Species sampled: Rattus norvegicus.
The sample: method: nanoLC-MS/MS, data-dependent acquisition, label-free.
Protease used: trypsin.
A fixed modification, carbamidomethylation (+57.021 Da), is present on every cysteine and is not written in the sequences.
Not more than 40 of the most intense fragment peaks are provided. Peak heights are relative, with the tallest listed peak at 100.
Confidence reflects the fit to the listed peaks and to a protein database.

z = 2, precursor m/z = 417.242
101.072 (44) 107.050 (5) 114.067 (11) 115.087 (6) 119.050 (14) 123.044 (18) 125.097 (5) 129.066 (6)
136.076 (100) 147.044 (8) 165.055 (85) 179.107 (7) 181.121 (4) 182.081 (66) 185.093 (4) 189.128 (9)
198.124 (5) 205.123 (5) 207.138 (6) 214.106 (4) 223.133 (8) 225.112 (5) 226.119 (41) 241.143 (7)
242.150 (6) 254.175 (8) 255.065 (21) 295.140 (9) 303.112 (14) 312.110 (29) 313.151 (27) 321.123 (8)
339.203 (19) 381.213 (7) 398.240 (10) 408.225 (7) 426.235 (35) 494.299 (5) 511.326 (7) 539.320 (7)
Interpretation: SPQLLIY - very likely, 85%; or SPQLLLY - long shot, 5%; or SPQILIY - long shot, 5%
The sequence fits with Ile and with Leu.
Theoretical neutral mass: 832.4695 Da; Intensity explained: 48%; Observed mass: 832.469 Da; Stretches of unproven order: S1-P2
Peak labels, taking the likeliest candidate: immonium Q at 101.072, immonium Y at 136.076, y1 at 182.081, b2 at 185.093, b3-H2O at 295.140, b3 at 313.151, int(PQL) at 339.203, a4 at 398.240, b4-H2O at 408.225, b4 at 426.235, a5 at 511.326, b5 at 539.320